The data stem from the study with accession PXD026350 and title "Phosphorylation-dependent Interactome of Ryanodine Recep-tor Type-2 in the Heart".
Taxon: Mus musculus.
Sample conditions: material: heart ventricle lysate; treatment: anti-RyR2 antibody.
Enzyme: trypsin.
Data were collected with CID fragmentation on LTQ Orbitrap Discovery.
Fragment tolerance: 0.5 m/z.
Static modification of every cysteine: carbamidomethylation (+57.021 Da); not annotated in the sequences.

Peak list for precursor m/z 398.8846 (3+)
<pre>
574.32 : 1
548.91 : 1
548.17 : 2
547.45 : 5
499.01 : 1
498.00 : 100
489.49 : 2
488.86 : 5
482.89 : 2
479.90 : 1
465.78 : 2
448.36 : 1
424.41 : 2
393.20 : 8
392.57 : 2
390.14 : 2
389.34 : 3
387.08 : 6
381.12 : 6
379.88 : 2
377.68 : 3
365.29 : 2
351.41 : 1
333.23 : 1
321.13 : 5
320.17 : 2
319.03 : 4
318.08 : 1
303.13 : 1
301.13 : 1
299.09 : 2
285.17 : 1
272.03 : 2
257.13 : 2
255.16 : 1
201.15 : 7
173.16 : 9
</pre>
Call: TVM(+15.99)KTGLDSVK 95%
Modifications: oxidation on M3; Chemical formula: C50H91N13O18S; Calculated monoisotopic mass: 1193.6326 Da; Share of listed intensity explained: 61%; Backbone bonds with an ion: 2 of 10; Order not shown by the fragments: M3-K11
Fragment assignments:
ion	m/z
a(2)	173.16
b(2)	201.15
y(9)^2+	498.00
y(10)^2+	547.45